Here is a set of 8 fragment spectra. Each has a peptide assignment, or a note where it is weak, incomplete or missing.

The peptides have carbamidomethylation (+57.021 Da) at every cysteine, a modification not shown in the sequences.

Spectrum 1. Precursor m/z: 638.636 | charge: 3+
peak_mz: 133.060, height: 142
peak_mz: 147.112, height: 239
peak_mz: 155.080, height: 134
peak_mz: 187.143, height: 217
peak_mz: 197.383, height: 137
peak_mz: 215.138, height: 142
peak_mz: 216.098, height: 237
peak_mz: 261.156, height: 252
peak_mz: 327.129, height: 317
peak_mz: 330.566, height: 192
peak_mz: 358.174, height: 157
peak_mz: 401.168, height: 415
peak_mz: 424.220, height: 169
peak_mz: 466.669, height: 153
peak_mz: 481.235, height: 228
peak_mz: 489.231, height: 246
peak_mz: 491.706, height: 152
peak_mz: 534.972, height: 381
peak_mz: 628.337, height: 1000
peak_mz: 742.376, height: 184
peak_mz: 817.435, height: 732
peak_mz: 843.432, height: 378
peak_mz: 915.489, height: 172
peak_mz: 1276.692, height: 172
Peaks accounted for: 147.112 (y1 +K); 261.156 (y2 +N); 628.337 (y6); 742.376 (y7 +N); 843.432 (y8 +T); 401.168 (b4); 358.174 (int NAAT)
Matches:
- DGLDVNSNNAATNPNGVNK (confidence 0.90)

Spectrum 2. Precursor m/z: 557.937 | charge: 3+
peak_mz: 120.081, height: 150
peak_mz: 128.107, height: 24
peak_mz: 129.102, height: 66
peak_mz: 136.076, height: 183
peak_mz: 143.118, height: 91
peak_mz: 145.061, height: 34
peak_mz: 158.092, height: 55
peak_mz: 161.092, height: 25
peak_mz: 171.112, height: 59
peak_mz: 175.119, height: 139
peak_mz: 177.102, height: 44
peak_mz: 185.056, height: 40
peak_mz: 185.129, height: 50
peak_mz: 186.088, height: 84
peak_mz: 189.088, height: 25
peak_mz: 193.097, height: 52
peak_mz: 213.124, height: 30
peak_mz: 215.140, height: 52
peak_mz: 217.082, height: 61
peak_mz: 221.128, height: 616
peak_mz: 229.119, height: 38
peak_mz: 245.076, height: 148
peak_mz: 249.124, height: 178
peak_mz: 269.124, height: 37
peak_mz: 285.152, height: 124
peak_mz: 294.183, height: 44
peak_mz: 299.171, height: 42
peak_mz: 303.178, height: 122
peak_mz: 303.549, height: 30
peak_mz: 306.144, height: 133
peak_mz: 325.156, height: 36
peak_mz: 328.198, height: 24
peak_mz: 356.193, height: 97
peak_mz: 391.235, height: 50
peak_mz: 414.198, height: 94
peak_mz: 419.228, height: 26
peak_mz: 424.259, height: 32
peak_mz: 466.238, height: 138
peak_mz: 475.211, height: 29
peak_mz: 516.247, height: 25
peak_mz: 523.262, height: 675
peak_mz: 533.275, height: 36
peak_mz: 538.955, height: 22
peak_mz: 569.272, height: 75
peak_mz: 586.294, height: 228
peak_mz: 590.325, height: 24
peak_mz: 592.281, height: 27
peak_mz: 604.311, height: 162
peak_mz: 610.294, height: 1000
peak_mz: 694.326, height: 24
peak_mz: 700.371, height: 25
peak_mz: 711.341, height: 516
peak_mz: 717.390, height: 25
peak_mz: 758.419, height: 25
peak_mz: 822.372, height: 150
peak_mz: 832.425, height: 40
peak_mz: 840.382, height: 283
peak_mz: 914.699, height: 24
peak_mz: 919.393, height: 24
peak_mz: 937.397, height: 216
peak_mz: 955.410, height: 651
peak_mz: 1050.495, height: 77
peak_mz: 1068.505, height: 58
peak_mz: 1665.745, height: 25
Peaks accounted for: 175.119 (y1 +R); 303.178 (y2 +Q); 466.238 (y3 +Y); 523.262 (y4 +G); 610.294 (y5 +S); 711.341 (y6 +T); 840.382 (y7 +E); 955.410 (y8 +D); 1068.505 (y9 +L); 249.124 (b2 +TF); 306.144 (b3 +G); 419.228 (b4 +I); 533.275 (b5 +N); 604.311 (b6 +A); 717.390 (b7 +L); 832.425 (b8 +D); 158.092 (y1-NH3); 592.281 (y5-H2O); 822.372 (y7-H2O); 937.397 (y8-H2O); 1050.495 (y9-H2O); 516.247 (b5-NH3); 586.294 (b6-H2O); 700.371 (b7-NH3); 221.128 (a2); 391.235 (a4); 143.118 (int GI-CO); 145.061 (int SG); 161.092 (int TS-CO); 171.112 (int GI); 185.129 (int AL); 186.088 (int NA); 189.088 (int TS); 217.082 (int DE-CO); 229.119 (int LD); 245.076 (int DE); 299.171 (int INA); 356.193 (int GINA); 414.198 (int NALD); 120.081 (immonium F); 136.076 (immonium Y)
Matches:
- TFGINALDETSGYQR (confidence 0.99)

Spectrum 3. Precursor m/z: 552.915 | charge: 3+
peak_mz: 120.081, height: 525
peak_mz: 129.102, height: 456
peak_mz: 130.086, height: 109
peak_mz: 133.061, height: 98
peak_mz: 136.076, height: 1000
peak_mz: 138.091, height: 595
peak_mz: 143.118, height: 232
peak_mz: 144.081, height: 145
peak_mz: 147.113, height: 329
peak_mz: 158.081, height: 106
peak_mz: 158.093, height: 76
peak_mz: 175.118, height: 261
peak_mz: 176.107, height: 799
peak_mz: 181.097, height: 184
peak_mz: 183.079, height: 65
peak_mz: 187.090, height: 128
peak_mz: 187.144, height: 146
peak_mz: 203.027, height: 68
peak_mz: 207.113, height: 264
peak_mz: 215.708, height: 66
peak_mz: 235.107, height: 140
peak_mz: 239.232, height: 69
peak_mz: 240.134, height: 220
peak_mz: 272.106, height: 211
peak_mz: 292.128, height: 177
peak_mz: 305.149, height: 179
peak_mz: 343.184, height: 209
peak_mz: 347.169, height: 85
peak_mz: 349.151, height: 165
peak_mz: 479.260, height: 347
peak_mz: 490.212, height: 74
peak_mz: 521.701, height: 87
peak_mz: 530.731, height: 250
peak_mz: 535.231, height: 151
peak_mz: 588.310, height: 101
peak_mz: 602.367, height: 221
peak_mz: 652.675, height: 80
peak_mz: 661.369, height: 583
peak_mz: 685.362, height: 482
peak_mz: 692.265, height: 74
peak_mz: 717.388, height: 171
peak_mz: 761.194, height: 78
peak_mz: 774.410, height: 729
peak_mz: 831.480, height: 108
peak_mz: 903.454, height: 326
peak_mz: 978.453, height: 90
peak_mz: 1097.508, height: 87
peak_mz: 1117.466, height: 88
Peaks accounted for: 175.118 (y1 +R); 347.169 (y3 +GD); 588.310 (y6 +AGL); 685.362 (y7 +P); 343.184 (y7++); 235.107 (b2 +AY); 158.093 (y1-NH3); 207.113 (a2); 349.151 (int YAN); 136.076 (immonium Y)
Matches:
- AYYANEEMPAGLGDR (confidence 0.90)

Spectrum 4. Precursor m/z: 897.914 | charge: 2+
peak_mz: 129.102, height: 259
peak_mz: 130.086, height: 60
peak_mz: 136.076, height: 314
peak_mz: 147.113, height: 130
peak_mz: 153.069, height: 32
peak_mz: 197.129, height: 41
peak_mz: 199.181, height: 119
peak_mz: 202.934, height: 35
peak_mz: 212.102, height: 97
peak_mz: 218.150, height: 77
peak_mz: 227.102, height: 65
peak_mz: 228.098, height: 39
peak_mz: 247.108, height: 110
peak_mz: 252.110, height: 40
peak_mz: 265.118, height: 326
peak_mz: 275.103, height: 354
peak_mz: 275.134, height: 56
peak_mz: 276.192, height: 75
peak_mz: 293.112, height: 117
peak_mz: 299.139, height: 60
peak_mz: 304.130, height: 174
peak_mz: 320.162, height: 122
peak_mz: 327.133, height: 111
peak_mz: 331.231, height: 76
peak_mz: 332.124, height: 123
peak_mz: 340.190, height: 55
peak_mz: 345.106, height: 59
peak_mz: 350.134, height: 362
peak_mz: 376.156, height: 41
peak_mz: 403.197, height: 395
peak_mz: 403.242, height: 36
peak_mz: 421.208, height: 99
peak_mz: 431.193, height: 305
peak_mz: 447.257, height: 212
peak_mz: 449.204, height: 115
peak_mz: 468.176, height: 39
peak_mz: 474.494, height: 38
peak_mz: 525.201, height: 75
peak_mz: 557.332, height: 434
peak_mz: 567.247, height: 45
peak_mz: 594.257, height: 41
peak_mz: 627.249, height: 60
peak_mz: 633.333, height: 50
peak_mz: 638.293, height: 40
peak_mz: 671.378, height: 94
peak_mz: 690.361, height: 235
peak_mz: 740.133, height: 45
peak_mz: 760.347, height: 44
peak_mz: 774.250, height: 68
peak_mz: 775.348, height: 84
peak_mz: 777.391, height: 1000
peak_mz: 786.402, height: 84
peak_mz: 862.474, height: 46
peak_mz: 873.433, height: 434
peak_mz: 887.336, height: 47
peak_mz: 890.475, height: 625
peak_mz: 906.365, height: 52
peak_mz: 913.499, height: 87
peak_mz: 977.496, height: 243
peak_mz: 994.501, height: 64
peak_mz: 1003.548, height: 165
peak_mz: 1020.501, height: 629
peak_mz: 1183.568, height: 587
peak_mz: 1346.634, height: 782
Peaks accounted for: 147.113 (y1 +K); 218.150 (y2 +A); 331.231 (y3 +I); 557.332 (y5 +PE); 671.378 (y6 +N); 786.402 (y7 +D); 873.433 (y8 +S); 1020.501 (y9 +F); 1183.568 (y10 +Y); 1346.634 (y11 +Y); 293.112 (b2 +EY); 350.134 (b3 +G); 449.204 (b4 +V); 129.102 (y1-H2O); 130.086 (y1-NH3); 275.103 (b2-H2O); 332.124 (b3-H2O); 431.193 (b4-H2O); 594.257 (b5-H2O); 265.118 (a2); 421.208 (a4); 212.102 (int NP); 227.102 (int PE); 299.139 (int YY-CO); 320.162 (int YGV); 327.133 (int YY); 340.190 (int PEI); 136.076 (immonium Y)
Matches:
- EYGVYYFSDNPEIAK (confidence 0.99)

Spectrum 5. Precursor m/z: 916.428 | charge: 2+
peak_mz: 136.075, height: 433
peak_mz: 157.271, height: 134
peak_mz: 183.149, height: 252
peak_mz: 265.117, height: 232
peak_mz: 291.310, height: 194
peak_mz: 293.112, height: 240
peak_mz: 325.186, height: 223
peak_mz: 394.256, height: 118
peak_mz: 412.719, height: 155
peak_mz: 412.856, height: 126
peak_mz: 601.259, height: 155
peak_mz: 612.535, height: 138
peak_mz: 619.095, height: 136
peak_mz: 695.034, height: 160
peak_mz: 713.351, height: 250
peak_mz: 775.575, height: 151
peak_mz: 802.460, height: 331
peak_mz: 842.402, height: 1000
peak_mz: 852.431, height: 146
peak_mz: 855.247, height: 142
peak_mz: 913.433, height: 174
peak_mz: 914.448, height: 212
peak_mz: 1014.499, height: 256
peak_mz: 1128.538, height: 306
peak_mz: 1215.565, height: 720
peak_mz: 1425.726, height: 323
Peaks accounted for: 842.402 (y7); 913.433 (y8 +A); 1014.499 (y9 +T); 1128.538 (y10 +N); 1215.565 (y11 +S); 1425.726 (y13 +PI); 713.351 (y13++); 293.112 (b2 +YE); 265.117 (a2); 325.186 (int NPI); 136.075 (immonium Y)
Matches:
- YENPISNTAPASYNYK (confidence 0.90)

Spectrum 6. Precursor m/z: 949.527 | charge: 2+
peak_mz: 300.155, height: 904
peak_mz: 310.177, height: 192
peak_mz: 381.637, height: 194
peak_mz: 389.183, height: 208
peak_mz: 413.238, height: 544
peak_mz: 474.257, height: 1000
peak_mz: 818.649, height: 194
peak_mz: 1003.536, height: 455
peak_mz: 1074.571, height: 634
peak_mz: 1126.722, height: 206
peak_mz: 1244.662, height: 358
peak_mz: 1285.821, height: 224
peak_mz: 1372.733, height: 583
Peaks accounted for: 474.257 (y4); 1003.536 (y9); 1074.571 (y10 +A); 1244.662 (y12 +GI); 1372.733 (y14 +GA); 300.155 (b3 +DAI); 413.238 (b4 +L)
Matches:
- DAILLGAGIASVTLEPTEK (confidence 0.90)

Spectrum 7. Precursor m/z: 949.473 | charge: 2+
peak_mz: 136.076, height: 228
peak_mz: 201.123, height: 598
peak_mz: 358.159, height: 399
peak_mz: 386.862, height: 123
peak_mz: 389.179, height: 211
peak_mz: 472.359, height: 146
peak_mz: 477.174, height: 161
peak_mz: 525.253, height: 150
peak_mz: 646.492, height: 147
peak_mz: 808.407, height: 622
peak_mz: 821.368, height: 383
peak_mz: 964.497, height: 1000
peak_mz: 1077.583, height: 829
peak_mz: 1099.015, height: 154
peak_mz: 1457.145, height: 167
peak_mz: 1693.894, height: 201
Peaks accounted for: 808.407 (y8); 964.497 (y10 +GV); 1077.583 (y11 +I); 358.159 (b3 +DIE); 821.368 (b7); 201.123 (a2); 136.076 (immonium Y)
Matches:
- DIEYSNVIGVGDISSTTK (confidence 0.60)

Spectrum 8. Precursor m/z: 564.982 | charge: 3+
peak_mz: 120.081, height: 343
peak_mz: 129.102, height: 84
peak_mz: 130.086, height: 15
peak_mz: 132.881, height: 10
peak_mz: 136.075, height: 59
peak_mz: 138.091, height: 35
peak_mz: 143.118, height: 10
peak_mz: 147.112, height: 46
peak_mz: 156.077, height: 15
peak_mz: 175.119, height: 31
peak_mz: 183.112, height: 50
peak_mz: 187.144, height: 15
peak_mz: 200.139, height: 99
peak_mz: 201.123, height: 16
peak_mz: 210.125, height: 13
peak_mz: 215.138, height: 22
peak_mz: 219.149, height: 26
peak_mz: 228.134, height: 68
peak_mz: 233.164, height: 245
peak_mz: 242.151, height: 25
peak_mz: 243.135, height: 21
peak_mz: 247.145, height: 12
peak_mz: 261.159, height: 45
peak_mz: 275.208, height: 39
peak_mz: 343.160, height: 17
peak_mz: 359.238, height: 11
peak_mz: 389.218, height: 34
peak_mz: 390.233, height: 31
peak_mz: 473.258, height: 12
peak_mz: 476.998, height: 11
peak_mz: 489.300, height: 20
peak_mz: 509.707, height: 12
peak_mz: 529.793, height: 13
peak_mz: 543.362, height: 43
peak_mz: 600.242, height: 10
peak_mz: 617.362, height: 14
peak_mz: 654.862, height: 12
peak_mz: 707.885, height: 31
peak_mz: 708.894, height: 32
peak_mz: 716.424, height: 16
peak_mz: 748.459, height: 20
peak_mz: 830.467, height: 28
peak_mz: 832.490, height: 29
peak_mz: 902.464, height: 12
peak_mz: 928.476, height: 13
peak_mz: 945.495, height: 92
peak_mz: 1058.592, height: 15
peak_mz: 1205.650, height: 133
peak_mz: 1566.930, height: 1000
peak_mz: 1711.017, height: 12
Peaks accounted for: 147.112 (y1 +K); 275.208 (y2 +K); 390.233 (y3 +D); 489.300 (y4 +V); 617.362 (y5 +Q); 716.424 (y6 +V); 830.467 (y7 +N); 945.495 (y8 +D); 473.258 (y8++); 1058.592 (y9 +I); 529.793 (y9++); 1205.650 (y10 +F); 261.159 (b2 +FI); 389.218 (b3 +Q); 129.102 (y1-H2O); 130.086 (y1-NH3); 928.476 (y8-NH3); 707.885 (y12-H2O++); 233.164 (a2); 343.160 (int IDN); 120.081 (immonium F)
Matches:
- FIQVFIDNVQVDKK (confidence 0.99)

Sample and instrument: Sample organism: Flavobacterium johnsoniae. Protease used: trypsin. These spectra were measured on Q Exactive Plus. Fragment m/z values are singly charged equivalents where a charge could be assigned, and as recorded otherwise.